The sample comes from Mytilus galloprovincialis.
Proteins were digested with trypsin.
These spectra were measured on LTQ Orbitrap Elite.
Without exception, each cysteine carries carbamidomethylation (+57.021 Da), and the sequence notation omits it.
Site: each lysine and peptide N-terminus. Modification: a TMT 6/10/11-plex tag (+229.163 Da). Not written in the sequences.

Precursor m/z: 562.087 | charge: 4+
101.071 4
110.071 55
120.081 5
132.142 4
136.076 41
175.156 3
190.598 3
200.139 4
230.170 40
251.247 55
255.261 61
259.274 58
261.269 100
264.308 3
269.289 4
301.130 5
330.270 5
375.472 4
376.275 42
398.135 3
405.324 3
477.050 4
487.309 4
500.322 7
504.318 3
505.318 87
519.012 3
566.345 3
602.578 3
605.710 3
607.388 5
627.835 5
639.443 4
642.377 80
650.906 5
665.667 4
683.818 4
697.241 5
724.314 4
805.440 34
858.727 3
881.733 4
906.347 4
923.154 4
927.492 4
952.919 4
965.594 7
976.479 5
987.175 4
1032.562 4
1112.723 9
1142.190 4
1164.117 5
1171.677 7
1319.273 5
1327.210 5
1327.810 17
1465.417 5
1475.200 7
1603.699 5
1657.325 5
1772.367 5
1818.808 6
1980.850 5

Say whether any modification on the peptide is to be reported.
No, there is none to report.

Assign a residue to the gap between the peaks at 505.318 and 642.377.
Observed 137.059, residue mass 137.059, matched to histidine (H).

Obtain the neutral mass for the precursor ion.
M = (m/z − 1.00728) × 4 = 2244.319 Da.

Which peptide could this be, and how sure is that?
KLGQNLTNIYHEK [very high, 99%]

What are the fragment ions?
mz,ion
376.275,y1
505.318,y2
642.377,y3
805.440,y4
1032.562,y6
500.322,b5(2+)
1112.723,b6
607.388,b7(2+)
1327.810,b8
487.309,y2-H2O
301.130,YH internal
101.071,imm Q
110.071,imm H
136.076,imm Y
230.170,intact tag

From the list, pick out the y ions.
y1, y2, y3, y4 and y6.